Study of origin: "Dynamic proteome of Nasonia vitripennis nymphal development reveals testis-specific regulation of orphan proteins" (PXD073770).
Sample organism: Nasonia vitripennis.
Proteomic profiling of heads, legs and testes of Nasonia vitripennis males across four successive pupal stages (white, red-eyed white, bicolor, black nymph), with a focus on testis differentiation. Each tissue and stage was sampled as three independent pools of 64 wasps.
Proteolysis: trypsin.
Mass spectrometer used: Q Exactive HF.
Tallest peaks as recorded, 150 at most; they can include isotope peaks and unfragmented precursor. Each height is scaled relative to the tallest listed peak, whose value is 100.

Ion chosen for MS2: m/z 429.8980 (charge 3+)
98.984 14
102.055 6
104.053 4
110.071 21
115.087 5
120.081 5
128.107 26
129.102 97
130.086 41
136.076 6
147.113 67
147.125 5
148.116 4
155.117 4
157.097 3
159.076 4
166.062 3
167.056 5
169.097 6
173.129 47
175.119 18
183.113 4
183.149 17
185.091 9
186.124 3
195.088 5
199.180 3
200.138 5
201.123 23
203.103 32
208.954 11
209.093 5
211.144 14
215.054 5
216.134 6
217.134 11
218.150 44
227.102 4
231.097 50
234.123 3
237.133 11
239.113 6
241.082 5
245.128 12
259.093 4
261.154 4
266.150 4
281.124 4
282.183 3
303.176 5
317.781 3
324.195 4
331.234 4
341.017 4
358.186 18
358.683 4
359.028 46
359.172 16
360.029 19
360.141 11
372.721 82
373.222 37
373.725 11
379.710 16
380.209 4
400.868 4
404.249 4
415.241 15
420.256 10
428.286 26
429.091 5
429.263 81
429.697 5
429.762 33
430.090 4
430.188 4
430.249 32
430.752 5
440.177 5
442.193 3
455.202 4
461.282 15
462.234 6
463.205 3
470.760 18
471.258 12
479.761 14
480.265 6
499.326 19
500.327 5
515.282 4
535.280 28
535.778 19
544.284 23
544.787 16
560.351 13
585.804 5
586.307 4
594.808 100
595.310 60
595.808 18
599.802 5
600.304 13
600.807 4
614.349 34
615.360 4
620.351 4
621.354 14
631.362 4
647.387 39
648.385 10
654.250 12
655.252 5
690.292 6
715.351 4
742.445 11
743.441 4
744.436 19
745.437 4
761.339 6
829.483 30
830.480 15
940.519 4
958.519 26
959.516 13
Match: VTEESKDAPLAK - 99%
Mods: none
Chemical formula: C55H94N14O21
Calculated mass: 1286.6718 Da
Explained intensity: 53%
Species: Nasonia vitripennis
Precursor neutral mass: 1286.672 Da
Annotated peaks:
y1 147.11
y2 218.15
y3 331.23
y4 428.29
y5 499.33
y6 614.35
y7 742.45
y8 829.48
y8 2+ 415.24
y9 958.52
y9 2+ 479.76
y10 2+ 544.28
y11 2+ 594.81
b2 201.12
y1-H2O 129.10
y1-NH3 130.09
y2-H2O 200.14
y9-H2O 2+ 470.76
y10-H2O 2+ 535.28
y11-H2O 2+ 585.80
b2-H2O 183.11
a2 173.13
internal AP 169.10
internal PL-CO 183.15
internal TE-CO 203.10
internal PL 211.14
internal SK 216.13
internal TE 231.10
internal EE-H2O 241.08
internal EE 259.09
internal APL 282.18
internal TEE 360.14
Imm-E 102.06
y1 M+1 148.12
y9-H2O 2+ M+1 471.26
y9 2+ M+1 480.27
y5 M+1 500.33
y10-H2O 2+ M+1 535.78
y10 2+ M+1 544.79
y11-H2O 2+ M+1 586.31
y11 2+ M+1 595.31
y11 2+ M+2 595.81
y8 M+1 830.48
y9 M+1 959.52